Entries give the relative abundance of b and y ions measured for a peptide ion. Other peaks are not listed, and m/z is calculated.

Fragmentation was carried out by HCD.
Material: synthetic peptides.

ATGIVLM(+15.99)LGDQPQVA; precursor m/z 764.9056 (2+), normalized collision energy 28
173.092 / 0.05 [b2+]
189.123 / 0.27 [y2+]
343.198 / 0.25 [b4+]
414.235 / 0.58 [y4+]
442.266 / 0.24 [b5+]
555.350 / 0.23 [b6+]
702.385 / 0.32 [b7+]
815.470 / 0.24 [b8+]
827.426 / 0.09 [y8+]
987.518 / 0.14 [b10+]
1087.545 / 0.08 [y10+]
1115.577 / 1.00 [b11+]
1340.688 / 0.13 [b13+]

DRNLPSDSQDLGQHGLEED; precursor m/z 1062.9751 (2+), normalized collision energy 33
134.045 / 0.04 [y1+]
263.087 / 0.05 [y2+]
272.135 / 0.08 [b2+]
386.178 / 0.21 [b3+]
392.130 / 0.03 [y3+]
499.262 / 0.48 [b4+]
562.235 / 0.05 [y5+]
564.749 / 0.08 [b10++]
683.347 / 0.15 [b6+]
699.294 / 0.69 [y6+]
782.361 / 0.38 [b14++]
798.374 / 1.00 [b7+]
810.872 / 0.96 [b15++]
867.414 / 0.35 [b16++]
884.374 / 0.22 [y8+]
885.406 / 0.10 [b8+]
931.935 / 0.41 [b17++]
996.456 / 0.36 [b18++]
997.458 / 0.27 [y9+]
1005.462 / 0.23 [y18++]
1013.465 / 0.21 [b9+]
1112.485 / 0.09 [y10+]
1128.492 / 0.95 [b10+]
1241.576 / 0.23 [b11+]
1298.597 / 0.29 [b12+]
1327.576 / 0.15 [y12+]
1426.656 / 0.63 [b13+]
1563.715 / 0.09 [b14+]
1626.688 / 0.09 [y15+]

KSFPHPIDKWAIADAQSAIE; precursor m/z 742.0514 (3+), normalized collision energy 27
148.060 / 0.93 [y1+]
261.145 / 0.88 [y2+]
597.314 / 0.21 [b5+]
654.348 / 0.18 [b11++]
710.890 / 0.13 [b12++]
746.409 / 0.05 [b13++]
803.922 / 0.08 [b14++]
839.441 / 0.19 [b15++]
903.470 / 0.25 [b16++]
931.476 / 0.07 [y17++]
946.986 / 0.20 [b17++]
982.505 / 1.00 [b18++]
1039.047 / 0.18 [b19++]

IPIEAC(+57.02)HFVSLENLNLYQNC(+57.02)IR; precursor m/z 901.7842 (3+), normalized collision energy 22
175.119 / 0.33 [y1+]
324.228 / 0.11 [b3+]
448.234 / 0.11 [y3+]
534.271 / 0.14 [b9++]
540.766 / 0.18 [y8++]
562.277 / 0.27 [y4+]
577.787 / 0.14 [b10++]
690.335 / 0.42 [y5+]
698.850 / 0.36 [b12++]
755.872 / 0.65 [b13++]
812.414 / 0.73 [b14++]
853.398 / 1.00 [y6+]
869.435 / 0.68 [b15++]
925.977 / 0.67 [b16++]
966.483 / 0.32 [y7+]
1080.526 / 0.78 [y8+]
1154.566 / 0.20 [b10+]